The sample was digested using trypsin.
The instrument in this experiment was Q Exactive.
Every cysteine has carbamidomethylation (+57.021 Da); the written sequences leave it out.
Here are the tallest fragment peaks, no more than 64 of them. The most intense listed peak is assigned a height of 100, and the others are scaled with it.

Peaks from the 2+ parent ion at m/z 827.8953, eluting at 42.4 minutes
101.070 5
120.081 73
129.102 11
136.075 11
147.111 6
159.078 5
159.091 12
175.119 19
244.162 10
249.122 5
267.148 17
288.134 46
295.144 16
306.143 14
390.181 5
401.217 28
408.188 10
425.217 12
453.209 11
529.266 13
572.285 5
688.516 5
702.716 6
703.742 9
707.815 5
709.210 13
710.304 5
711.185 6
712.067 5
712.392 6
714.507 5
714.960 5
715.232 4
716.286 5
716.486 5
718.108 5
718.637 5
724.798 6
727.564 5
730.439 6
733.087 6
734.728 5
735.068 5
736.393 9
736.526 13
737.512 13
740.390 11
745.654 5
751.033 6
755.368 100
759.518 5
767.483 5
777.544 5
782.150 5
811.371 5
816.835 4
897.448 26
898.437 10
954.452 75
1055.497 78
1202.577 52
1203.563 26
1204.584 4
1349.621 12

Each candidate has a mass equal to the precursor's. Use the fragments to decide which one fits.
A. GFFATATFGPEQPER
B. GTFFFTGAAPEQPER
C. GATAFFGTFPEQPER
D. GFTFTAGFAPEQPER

Chosen: B (GTFFFTGAAPEQPER). The matched b and y ions number 4 for A, 11 for B, 4 for C and 7 for D.

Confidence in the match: 99%
Assignments:
101.070  immonium Q
120.081  immonium F
159.078  b2
175.119  y1
249.122  TF internal
267.148  FF-28 internal
288.134  b3-18
295.144  FF internal
306.143  b3
401.217  y3
425.217  a4
453.209  b4
529.266  y4
755.368  y6
811.371  b8-18
897.448  y8
954.452  y9
1055.497  y10
1202.577  y11